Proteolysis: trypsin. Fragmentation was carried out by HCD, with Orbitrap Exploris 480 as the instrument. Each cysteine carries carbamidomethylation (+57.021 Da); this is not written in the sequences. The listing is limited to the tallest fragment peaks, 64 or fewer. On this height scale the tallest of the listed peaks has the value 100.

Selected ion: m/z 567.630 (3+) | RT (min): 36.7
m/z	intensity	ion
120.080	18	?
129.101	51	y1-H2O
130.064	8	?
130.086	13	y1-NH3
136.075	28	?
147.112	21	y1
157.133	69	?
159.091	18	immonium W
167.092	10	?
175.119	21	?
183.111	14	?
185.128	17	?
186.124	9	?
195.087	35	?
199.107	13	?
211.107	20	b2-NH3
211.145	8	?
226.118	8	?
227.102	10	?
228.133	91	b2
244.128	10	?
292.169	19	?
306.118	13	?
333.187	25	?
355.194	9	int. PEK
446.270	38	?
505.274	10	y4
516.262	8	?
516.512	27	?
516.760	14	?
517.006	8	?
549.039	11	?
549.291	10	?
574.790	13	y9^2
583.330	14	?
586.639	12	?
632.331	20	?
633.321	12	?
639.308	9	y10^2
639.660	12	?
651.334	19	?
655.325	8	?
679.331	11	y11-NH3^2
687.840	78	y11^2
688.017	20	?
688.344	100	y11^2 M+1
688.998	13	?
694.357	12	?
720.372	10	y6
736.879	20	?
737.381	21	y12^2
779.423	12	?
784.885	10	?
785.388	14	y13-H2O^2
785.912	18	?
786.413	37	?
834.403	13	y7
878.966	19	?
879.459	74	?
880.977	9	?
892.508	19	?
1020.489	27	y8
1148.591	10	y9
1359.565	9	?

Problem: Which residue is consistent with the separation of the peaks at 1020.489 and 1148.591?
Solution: Observed difference: 128.102. Matching residue: lysine (K). Residue mass: 128.095.

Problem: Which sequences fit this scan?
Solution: LNVPEKWNSQTWAK (0.99)

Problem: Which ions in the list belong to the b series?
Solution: b2.

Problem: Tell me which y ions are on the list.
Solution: y1, y4, y6, y7, y8, y9, y10, y11 and y12.

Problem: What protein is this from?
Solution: Helicase ATP-binding domain-containing protein (drh-3, Q93413), residues 668 to 681.

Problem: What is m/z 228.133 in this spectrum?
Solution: The signal at m/z 228.133 is annotated b2: the first 2 residues (LN), charge 1+.